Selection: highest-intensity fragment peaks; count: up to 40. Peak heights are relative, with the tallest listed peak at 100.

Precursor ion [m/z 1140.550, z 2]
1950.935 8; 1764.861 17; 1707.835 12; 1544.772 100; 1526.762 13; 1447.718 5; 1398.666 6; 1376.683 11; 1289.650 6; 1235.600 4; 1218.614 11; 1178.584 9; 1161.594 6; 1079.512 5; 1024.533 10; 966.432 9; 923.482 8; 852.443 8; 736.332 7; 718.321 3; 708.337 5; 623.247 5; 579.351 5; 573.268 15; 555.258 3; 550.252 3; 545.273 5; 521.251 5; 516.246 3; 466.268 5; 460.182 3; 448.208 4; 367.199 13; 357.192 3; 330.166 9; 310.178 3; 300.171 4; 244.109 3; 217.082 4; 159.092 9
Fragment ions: y2 = 310.18, y3 = 367.20, y4 = 466.27, y5 = 579.35, y8 = 852.44, y9 = 923.48, y10 = 1024.53, y11 = 1161.59, y12 = 1218.61, y13 = 1289.65, y14 = 1376.68, y15 = 1447.72, y16 = 1544.77, y17 = 1707.84, y18 = 1764.86, y19 = 1950.94, b2 = 217.08, b3 = 330.17, b4 = 516.25, b5 = 573.27, b6 = 736.33, y16-H2O = 1526.76, b5-H2O = 555.26, b6-H2O = 718.32, a5 = 545.27, a6 = 708.34, internal WG = 244.11, internal IW = 300.17, internal IWG = 357.19, internal PASAGH = 521.25, imm. W = 159.09
Possible sequences:
1. TDIWGYPASAGHTAGTDLVGYK, probability 0.99
Modifications: none | Formula: C103H150N26O33 | Calculated monoisotopic mass: 2279.0859 Da | Intensity explained: 87% | Backbone bonds with an ion: 17 of 21 | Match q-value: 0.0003 | Species: Streptomyces rimosus

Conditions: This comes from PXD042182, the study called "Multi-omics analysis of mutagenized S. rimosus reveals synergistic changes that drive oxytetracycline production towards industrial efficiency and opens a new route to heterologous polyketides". This one is from Streptomyces rimosus subsp. rimosus. Conditions of this sample: material: cells. For digestion, trypsin was used. Tandem mass spectra were obtained on Q Exactive HF. Fragment peaks have been charge-reduced to 1+ wherever their charge could be determined.